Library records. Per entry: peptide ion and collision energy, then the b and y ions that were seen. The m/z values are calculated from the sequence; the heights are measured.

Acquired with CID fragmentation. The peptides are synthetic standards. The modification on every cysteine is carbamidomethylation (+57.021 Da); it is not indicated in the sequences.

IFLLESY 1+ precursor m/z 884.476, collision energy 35
261.160=0.12 b(2)
269.113=0.04 y(2)
374.244=0.49 b(3)
398.156=0.07 y(3)
487.328=0.32 b(4)
511.240=0.20 y(4)
616.370=1.00 b(5)
624.324=0.24 y(5)
703.403=0.82 b(6)
771.392=0.03 y(6)

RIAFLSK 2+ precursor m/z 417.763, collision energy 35
147.113=0.19 y(1)
234.145=0.35 y(2)
270.192=0.01 b(2)
341.230=0.05 b(3)
344.711=0.05 b(6)++
347.229=0.06 y(3)
488.298=0.27 b(4)
494.297=0.02 y(4)
565.334=0.04 y(5)
601.382=1.00 b(5)
678.419=0.04 y(6)
688.414=0.77 b(6)

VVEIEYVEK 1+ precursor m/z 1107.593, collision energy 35
328.187=0.07 b(3)
375.224=0.09 y(3)
441.271=0.09 b(4)
538.287=0.63 y(4)
570.313=0.26 b(5)
667.330=0.30 y(5)
733.377=1.00 b(6)
780.414=0.49 y(6)
832.445=0.51 b(7)
909.456=0.21 y(7)
961.488=0.28 b(8)
1008.525=0.03 y(8)

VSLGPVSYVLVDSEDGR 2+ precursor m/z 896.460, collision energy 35
347.167=0.07 y(3)
357.213=0.03 b(4)
445.714=0.02 y(8)++
454.266=0.05 b(5)
476.210=0.06 y(4)
553.334=0.07 b(6)
563.242=0.46 y(5)
576.780=0.02 y(10)++
640.366=0.04 b(7)
669.830=0.04 y(12)++
678.269=1.00 y(6)
718.357=0.26 y(13)++
746.868=0.30 y(14)++
777.337=0.69 y(7)
803.430=0.39 b(8)
846.926=0.06 y(16)++
890.421=0.19 y(8)
902.498=0.02 b(9)
989.490=0.64 y(9)
1015.582=0.13 b(10)
1114.651=0.17 b(11)
1152.553=0.53 y(10)
1229.678=0.11 b(12)
1239.585=0.65 y(11)
1316.710=0.02 b(13)
1338.654=0.04 y(12)
1435.706=0.31 y(13)
1445.752=0.02 b(14)
1492.728=0.16 y(14)
1560.779=0.04 b(15)
1605.812=0.02 y(15)

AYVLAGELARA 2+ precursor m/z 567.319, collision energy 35
235.108=0.07 b(2)
246.156=0.11 y(2)
317.193=0.09 y(3)
334.176=0.12 b(3)
430.277=0.08 y(4)
447.260=0.10 b(4)
450.269=0.06 y(9)++
518.297=0.31 b(5)
522.795=1.00 b(10)++
531.801=0.08 y(10)++
559.320=0.07 y(5)
575.319=0.02 b(6)
616.341=0.47 y(6)
687.378=0.23 y(7)
704.361=0.07 b(7)
800.462=0.19 y(8)
817.445=0.11 b(8)
888.483=0.18 b(9)
899.531=0.07 y(9)

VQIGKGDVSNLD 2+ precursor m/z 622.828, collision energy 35
228.134=0.25 b(2)
247.129=0.11 y(2)
292.182=0.01 b(6)++
341.218=0.11 b(3)
361.172=0.05 y(3)
398.240=0.04 b(4)
399.229=0.06 b(8)++
424.211=0.02 y(8)++
442.745=0.04 b(9)++
448.204=0.10 y(4)
452.722=0.02 y(9)++
499.767=0.21 b(10)++
509.264=0.11 y(10)++
526.335=0.06 b(5)
547.272=0.27 y(5)
556.309=1.00 b(11)++
573.293=0.12 y(11)++
583.356=0.09 b(6)
662.299=0.02 y(6)
698.383=0.10 b(7)
719.321=0.06 y(7)
797.452=0.20 b(8)
847.416=0.07 y(8)
884.484=0.16 b(9)
904.437=0.33 y(9)
998.527=0.23 b(10)
1017.521=0.59 y(10)
1111.611=0.01 b(11)

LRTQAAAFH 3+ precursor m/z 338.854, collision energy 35
156.077=0.13 y(1)
187.595=0.07 y(3)++
223.113=0.27 y(4)++
250.153=0.27 b(4)++
258.632=0.13 y(5)++
270.192=0.13 b(2)
285.672=0.53 b(5)++
303.145=0.20 y(2)
321.190=0.60 b(6)++
322.661=0.07 y(6)++
373.185=0.27 y(7)++
374.182=1.00 y(3)
445.219=0.93 y(4)
451.236=0.13 y(8)++
499.299=0.20 b(4)
516.257=0.33 y(5)
570.336=0.27 b(5)

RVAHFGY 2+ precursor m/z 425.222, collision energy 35
182.081=0.11 y(1)
232.640=0.13 b(4)++
239.103=0.10 y(2)
256.177=0.01 b(2)
306.174=0.29 b(5)++
327.214=0.08 b(3)
334.685=0.75 b(6)++
386.171=0.22 y(3)
464.273=1.00 b(4)
523.230=0.03 y(4)
594.267=0.02 y(5)
611.341=0.12 b(5)
668.363=0.04 b(6)

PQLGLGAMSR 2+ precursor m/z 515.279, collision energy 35
175.119=0.02 y(1)
226.119=0.45 b(2)
262.151=0.03 y(2)
339.203=0.24 b(3)
393.191=0.06 y(3)
396.224=0.05 b(4)
402.723=0.01 y(8)++
464.229=0.07 y(4)
466.753=0.04 y(9)++
509.308=0.10 b(5)
521.250=0.33 y(5)
566.330=0.02 b(6)
634.334=0.10 y(6)
637.367=0.02 b(7)
691.356=0.63 y(7)
768.407=0.03 b(8)
804.440=1.00 y(8)
855.439=0.02 b(9)
932.498=0.06 y(9)

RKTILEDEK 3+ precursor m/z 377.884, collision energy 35
147.113=0.02 y(1)
250.171=0.02 b(4)++
276.155=0.40 y(2)
285.203=0.07 b(2)
306.713=0.02 b(5)++
317.158=0.02 y(5)++
386.251=0.01 b(3)
391.182=0.02 y(3)
428.748=1.00 b(7)++
493.269=0.04 b(8)++
499.335=0.04 b(4)
520.225=0.07 y(4)
612.419=0.02 b(5)
633.309=0.07 y(5)

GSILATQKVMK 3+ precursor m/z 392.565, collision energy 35
145.061=0.10 b(2)
147.113=0.03 y(1)
253.162=0.01 y(4)++
258.145=0.07 b(3)
278.153=0.02 y(2)
317.191=0.02 y(5)++
367.715=0.11 y(6)++
371.229=0.16 b(4)
377.222=0.07 y(3)
403.234=0.41 y(7)++
442.266=0.04 b(5)
459.776=0.96 y(8)++
505.317=0.02 y(4)
515.292=0.03 b(10)++
516.318=1.00 y(9)++
543.314=0.02 b(6)
559.834=0.01 y(10)++